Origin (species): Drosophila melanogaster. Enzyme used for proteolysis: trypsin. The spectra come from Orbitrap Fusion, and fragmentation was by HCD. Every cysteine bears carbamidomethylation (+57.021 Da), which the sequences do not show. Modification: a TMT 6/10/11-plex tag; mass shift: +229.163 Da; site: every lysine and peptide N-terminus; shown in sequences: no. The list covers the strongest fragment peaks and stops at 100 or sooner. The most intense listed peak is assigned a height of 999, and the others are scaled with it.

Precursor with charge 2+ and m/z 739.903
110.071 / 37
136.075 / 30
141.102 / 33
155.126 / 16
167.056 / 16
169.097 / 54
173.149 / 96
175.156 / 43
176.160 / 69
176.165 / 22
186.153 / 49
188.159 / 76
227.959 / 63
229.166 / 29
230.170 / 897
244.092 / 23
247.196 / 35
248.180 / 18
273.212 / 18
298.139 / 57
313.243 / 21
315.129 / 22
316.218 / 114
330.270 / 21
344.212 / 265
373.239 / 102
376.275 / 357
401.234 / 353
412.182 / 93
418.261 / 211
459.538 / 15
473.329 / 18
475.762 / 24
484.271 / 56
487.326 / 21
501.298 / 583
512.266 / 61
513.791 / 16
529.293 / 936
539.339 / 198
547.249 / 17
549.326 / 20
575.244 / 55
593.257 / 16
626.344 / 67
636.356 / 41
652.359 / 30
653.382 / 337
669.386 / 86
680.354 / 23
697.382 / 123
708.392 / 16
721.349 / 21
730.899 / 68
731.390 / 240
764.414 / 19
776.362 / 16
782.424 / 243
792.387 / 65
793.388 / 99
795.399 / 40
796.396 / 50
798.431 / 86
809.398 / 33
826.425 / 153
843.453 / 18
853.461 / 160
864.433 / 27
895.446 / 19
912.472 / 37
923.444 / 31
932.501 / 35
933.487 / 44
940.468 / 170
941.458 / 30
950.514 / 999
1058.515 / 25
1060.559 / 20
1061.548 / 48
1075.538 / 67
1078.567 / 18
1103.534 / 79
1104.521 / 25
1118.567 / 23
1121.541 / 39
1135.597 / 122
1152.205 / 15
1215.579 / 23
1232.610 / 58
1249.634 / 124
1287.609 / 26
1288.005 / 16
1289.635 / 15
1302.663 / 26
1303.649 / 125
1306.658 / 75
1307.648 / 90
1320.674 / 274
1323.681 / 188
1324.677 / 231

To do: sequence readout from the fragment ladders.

The precursor m/z of 739.903 at charge 2+ translates to a neutral mass of 1477.791 Da.

y ions: C-terminus first, starting mass water plus a proton (19.018):
y1 376.275: +357.257 = K(+229.16)
y2 539.339: +163.064 = Y
y3 653.382: +114.043 = N
y4 782.424: +129.042 = E
y5 853.461: +71.037 = A
y6 950.514: +97.053 = P
y7 1078.567: +128.053 = Q
y8 1135.597: +57.030 = G
From the end of the y ladder to the whole peptide (MH+): 343.20 = N with the terminal +229.16

The b ions, taken from the N-terminus, build up from a proton (1.007):
b1 344.212: +343.205 = N with the terminal +229.16
b2 401.234: +57.022 = G
b3 529.293: +128.059 = Q
b4 626.344: +97.051 = P
b5 697.382: +71.038 = A
b6 826.425: +129.043 = E
b7 940.468: +114.043 = N
b8 1103.534: +163.066 = Y
Remaining mass between the last b ion and MH+ - H2O: 357.25 = K(+229.16)

Match: NGQPAENYK, calculated mass 1477.793 Da.

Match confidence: 0.99
Peak assignments: y6 = 950.514 | b3 = 529.293 | intact tag = 230.170 | a3 = 501.298 | y1 = 376.275 | b2 = 401.234 | y3 = 653.382 | b1 = 344.212 | y4 = 782.424 | parent-NH3++ = 731.390 | y2 = 539.339 | b7 = 940.468 | y5 = 853.461 | b6 = 826.425 | b5 = 697.382 | y8 = 1135.597 | a1 = 316.218 | a2 = 373.239 | int. PAEN = 412.182 | a5 = 669.386 | a6 = 798.431 | b8 = 1103.534 | parent-H2O++ = 730.899 | b4 = 626.344 | a8 = 1075.538 | b3-NH3 = 512.266 | int. PAE = 298.139 | int. PAENY = 575.244 | int. PA = 169.097 | y7-NH3 = 1061.548 | y6-NH3 = 933.487 | y3-NH3 = 636.356 | a7 = 912.472 | y6-H2O = 932.501 | b6-NH3 = 809.398 | int. PA-CO = 141.102 | b7-NH3 = 923.444 | imm. Y = 136.075 | y6++ = 475.762 | int. EN = 244.092 | y8-NH3 = 1118.567 | b5-NH3 = 680.354 | int. AEN = 315.129 | y7-H2O = 1060.559 | y4-H2O = 764.414 | y7 = 1078.567